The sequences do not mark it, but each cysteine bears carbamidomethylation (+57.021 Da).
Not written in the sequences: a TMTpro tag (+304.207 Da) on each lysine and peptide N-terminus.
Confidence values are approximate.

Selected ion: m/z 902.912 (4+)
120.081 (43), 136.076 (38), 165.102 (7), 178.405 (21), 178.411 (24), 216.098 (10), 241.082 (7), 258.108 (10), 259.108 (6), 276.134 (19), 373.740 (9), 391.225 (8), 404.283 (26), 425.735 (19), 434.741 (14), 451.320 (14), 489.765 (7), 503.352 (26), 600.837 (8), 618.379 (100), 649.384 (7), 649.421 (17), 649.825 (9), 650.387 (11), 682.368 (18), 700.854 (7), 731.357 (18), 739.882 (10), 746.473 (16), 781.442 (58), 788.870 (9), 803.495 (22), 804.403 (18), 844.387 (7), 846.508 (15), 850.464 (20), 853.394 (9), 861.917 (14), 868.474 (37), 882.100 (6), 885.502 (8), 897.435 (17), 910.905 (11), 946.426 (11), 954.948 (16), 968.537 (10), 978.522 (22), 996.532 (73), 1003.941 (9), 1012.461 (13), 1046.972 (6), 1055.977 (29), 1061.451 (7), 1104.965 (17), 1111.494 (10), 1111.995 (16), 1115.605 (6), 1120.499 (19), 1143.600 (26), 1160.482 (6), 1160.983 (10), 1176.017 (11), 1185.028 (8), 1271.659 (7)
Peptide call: VVDYSQFQESDDADEDYGRDS[Phospho]GPPTK 95%
Molecular formula: C139[13C]14H229N34[15N]4O60P; Share of listed intensity explained: 80%; Bonds covered: 21 of 25; From protein: Nuclear ubiquitous casein and cyclin-dependent kinase substrate 1 (NUCKS1, Q9H1E3); Measured neutral mass: 3607.619 Da; Residues the ladder does not order: G18-S21, P24-T25
Ions assigned: {"120.081": "imm(F)", "136.076": "imm(Y)", "216.098": "internal SQ", "258.108": "internal QE", "276.134": "internal QF", "373.740": "y4(2+)", "404.283": "b1", "451.320": "y1", "503.352": "b2", "600.837": "y9-H3PO4(2+)", "618.379": "b3", "649.421": "y3", "649.825": "y9(2+)", "682.368": "y10-H3PO4(2+)", "731.357": "y10(2+)", "739.882": "y11-H3PO4(2+)", "746.473": "y4", "781.442": "b4", "788.870": "y11(2+)", "803.495": "y5", "804.403": "y12-H3PO4(2+)", "844.387": "y12-H2O(2+)", "850.464": "b5-H2O", "853.394": "y12(2+)", "861.917": "y13-H3PO4(2+)", "868.474": "b5", "897.435": "y14-H3PO4(2+)", "910.905": "y13(2+)", "946.426": "y14(2+)", "954.948": "y15-H3PO4(2+)", "968.537": "a6", "978.522": "b6-H2O", "996.532": "b6", "1003.941": "y15(2+)", "1012.461": "y16-H3PO4(2+)", "1055.977": "y17-H3PO4(2+)", "1061.451": "y16(2+)", "1104.965": "y17(2+)", "1115.605": "a7", "1120.499": "y18-H3PO4(2+)", "1143.600": "b7", "1160.482": "y18-H2O(2+)", "1160.983": "y18-NH3(2+)", "1271.659": "b8"}

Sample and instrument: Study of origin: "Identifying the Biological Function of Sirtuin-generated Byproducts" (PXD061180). The sample comes from Homo sapiens. Sample conditions: strain: HCT116; material: cell lysate; extract: soluble fraction after 48-58 °C heat gradient; multiplexed treatments: water control, O-acetyl-ADP-ribose, ADP-ribose, nicotinamide, NAD, AMP (1 mM each). Peptides were generated by digestion with trypsin. Instrument = Orbitrap Fusion Lumos; fragmentation = HCD.